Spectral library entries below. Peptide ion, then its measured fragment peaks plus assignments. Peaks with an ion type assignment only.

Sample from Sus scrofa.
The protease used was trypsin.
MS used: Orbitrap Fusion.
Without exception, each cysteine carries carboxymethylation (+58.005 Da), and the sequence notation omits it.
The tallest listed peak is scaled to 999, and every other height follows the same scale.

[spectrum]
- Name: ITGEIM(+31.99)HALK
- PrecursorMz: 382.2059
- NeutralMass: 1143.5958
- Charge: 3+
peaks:
110.0710 ... 208 imm H
129.1019 ... 777 y1-18
130.0859 ... 699 y1-17
131.0810 ... 221 internal TG-28
141.0655 ... 321 internal TG-18
147.1124 ... 673 y1
159.0761 ... 999 internal TG
187.0710 ... 362 internal GE
187.1438 ... 410 a2
197.1281 ... 96 b2-18
209.1028 ... 130 internal HA
215.1387 ... 217 b2
244.1648 ... 121 a3
260.1965 ... 176 y2
277.1227 ... 87 internal IM(+31.99)
288.1187 ... 240 internal TGE
301.0966 ... 177 internal M(+31.99)H
331.2350 ... 215 y3
372.1342 ... 238 internal M(+31.99)HA
372.7095 ... 275 y6^2
414.1793 ... 125 internal IM(+31.99)H
428.2246 ... 331 y7-18^2
465.7395 ... 238 y8^2
468.2925 ... 296 y4
485.2182 ... 405 internal IM(+31.99)HA
516.2651 ... 192 y9^2
631.3256 ... 585 y5
744.4086 ... 749 y6
855.4370 ... 104 y7-18
873.4498 ... 181 y7
930.4713 ... 345 y8
Conf.: good, 90%